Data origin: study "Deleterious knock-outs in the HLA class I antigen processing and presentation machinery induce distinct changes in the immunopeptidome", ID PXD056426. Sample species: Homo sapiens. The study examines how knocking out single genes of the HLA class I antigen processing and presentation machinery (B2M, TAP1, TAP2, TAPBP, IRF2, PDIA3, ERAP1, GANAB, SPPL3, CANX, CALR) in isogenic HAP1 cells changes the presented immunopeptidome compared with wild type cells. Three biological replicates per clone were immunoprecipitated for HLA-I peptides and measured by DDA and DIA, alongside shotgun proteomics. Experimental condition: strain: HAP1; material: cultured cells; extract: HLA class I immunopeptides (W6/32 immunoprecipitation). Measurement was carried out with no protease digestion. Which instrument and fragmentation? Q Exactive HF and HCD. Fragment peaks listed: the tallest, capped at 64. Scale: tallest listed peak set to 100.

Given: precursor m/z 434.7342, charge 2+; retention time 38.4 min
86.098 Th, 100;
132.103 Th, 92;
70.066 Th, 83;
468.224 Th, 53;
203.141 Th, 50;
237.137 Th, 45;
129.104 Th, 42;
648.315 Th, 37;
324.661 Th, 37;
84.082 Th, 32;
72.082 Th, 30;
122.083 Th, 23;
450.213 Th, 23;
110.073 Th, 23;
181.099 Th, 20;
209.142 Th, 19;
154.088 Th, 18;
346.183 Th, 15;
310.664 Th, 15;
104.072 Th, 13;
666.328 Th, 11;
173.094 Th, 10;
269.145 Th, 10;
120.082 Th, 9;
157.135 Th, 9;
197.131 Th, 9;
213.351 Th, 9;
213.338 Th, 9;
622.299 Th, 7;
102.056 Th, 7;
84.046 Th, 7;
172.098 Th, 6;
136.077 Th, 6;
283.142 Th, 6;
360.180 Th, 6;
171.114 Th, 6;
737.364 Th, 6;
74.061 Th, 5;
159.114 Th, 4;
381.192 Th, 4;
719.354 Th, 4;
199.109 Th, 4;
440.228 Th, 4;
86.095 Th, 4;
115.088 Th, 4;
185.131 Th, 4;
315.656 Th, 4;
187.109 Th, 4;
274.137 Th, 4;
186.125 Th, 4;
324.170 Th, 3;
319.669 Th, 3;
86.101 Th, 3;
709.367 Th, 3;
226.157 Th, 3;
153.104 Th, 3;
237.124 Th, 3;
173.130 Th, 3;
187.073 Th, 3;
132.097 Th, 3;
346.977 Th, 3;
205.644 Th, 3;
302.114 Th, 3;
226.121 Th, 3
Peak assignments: 132.103 is y1; 203.141 is y2; 237.137 is b2; 324.170 is b3; 381.192 is b4; 468.224 is b5; 283.142 is b6²⁺; 666.328 is b7; 737.364 is b8; 185.131 is y2-H2O; 450.213 is b5-H2O; 274.137 is b6-H2O²⁺; 648.315 is b7-H2O; 324.661 is b7-H2O²⁺; 719.354 is b8-H2O; 360.180 is b8-H2O²⁺; 209.142 is a2; 440.228 is a5; 709.367 is a8; 159.114 is internal-VS-CO; 171.114 is internal-PT-CO; 173.094 is internal-TA; 181.099 is internal-PT-H2O; 187.109 is internal-VS; 199.109 is internal-PT; 70.066 is imm P; 72.082 is imm V; 74.061 is imm T; 86.098 is imm L/I; 110.073 is imm H
Rank 1: HVSGSPTAL
Confidence: very strong
Other candidates: none close
Modifications: none
Elemental formula: C37H61N11O13
Theoretical neutral mass: 867.4450 Da
Explained intensity: 70%
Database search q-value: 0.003
From protein: Transcriptional regulator QRICH1 (QRICH1, Q2TAL8)
Residues: 341-349
Protein's organism: Homo sapiens
Precursor neutral mass: 867.454 Da